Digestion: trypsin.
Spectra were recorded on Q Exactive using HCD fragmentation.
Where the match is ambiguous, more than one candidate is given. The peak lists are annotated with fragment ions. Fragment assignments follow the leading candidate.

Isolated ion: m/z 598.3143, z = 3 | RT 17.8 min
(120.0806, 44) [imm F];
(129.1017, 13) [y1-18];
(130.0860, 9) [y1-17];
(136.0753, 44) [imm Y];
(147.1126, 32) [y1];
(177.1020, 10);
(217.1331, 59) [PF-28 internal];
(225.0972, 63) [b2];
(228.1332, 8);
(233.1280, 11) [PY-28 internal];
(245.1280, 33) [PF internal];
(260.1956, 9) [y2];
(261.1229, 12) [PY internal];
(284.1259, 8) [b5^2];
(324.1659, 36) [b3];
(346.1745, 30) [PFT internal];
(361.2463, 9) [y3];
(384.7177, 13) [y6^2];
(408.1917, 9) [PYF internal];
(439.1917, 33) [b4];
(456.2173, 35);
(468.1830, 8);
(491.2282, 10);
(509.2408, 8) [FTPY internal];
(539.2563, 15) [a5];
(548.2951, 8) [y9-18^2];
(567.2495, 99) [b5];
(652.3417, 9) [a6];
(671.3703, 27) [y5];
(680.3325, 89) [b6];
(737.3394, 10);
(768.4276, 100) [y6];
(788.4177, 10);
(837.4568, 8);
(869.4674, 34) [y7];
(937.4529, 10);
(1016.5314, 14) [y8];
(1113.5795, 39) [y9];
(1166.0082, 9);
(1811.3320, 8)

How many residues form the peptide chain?
A total of 15 residues.

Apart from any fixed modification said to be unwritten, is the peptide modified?
None to report.

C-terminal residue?
Lysine, i.e. K.

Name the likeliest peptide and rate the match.
SHVDQIPFTPYFTIK (confidence 0.99)

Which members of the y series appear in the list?
y1, y2, y3, y5, y6, y7, y8 and y9.

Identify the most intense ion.
Peak at m/z 768.4276, assigned y6: the last 6 residues (PYFTIK), charge 1+.